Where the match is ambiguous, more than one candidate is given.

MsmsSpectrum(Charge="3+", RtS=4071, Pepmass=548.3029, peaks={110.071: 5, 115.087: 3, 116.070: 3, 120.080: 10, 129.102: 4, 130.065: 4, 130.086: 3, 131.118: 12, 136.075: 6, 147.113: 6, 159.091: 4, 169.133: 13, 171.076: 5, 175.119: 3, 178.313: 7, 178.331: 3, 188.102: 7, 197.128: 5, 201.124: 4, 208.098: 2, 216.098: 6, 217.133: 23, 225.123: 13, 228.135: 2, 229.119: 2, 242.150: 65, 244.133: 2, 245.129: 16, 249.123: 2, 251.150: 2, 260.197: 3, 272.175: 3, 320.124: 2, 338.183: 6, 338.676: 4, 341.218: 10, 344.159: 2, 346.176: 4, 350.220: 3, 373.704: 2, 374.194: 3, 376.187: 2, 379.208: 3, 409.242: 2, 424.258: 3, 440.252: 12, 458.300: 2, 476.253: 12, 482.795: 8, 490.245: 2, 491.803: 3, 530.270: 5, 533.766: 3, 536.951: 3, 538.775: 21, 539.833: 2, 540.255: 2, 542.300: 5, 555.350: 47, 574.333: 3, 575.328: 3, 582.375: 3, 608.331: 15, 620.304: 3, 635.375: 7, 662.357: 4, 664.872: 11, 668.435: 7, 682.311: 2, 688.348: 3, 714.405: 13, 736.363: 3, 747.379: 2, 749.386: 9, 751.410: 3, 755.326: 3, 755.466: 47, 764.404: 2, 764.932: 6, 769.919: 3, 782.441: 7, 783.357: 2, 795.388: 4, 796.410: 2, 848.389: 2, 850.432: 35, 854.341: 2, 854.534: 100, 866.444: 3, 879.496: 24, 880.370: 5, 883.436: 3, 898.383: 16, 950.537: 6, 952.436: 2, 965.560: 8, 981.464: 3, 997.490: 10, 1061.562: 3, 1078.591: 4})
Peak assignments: 147.113: y_1 +K, 260.197: y_2 +I, 635.375: y_5 +FEV, 782.441: y_6 +F, 879.496: y_7 +P, 440.252: y_7 2+, 950.537: y_8 +A, 1078.591: y_9 +Q, 608.331: y_10 2+ +H, 664.872: y_11 2+ +I, 714.405: y_12 2+ +V, 764.932: y_13 2+ +T, 216.098: b_2 +NT, 764.404: b_7, 129.102: y_1-H2O, 130.086: y_1-NH3, 1061.562: y_9-NH3, 338.183: b_6-H2O 2+, 338.676: b_6-NH3 2+, 747.379: b_7-NH3, 373.704: b_7-H2O 2+, 374.194: b_7-NH3 2+, 188.102: a_2, 542.300: p-H2O 3+, 350.220: internal-VIH, 376.187: internal-FEV, 379.208: internal-IHQ, 620.304: internal-PFFEV, 110.071: imm H, 120.080: imm F
Likeliest peptide: NTVIHQAPFFEVIK
Conf.: almost certain, 99%
Alternatives: -
PTMs: none
Formula: C78H119N19O20
Precursor error: -0.6 ppm
Matched intensity: 23%
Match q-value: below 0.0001
Cleavage: one end was not made by the enzyme

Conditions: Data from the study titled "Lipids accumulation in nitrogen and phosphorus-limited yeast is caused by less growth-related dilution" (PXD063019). The study's record names Yarrowia lipolytica and Rhodotorula toruloides. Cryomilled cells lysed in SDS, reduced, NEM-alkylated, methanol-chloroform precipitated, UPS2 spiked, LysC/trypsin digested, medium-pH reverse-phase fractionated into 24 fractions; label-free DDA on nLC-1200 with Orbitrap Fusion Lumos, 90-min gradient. Recorded for this sample: strain: IFO0880; material: cells; method: label-free data-dependent acquisition, Orbitrap Fusion Lumos. The sample was digested using trypsin. Fragmented using HCD.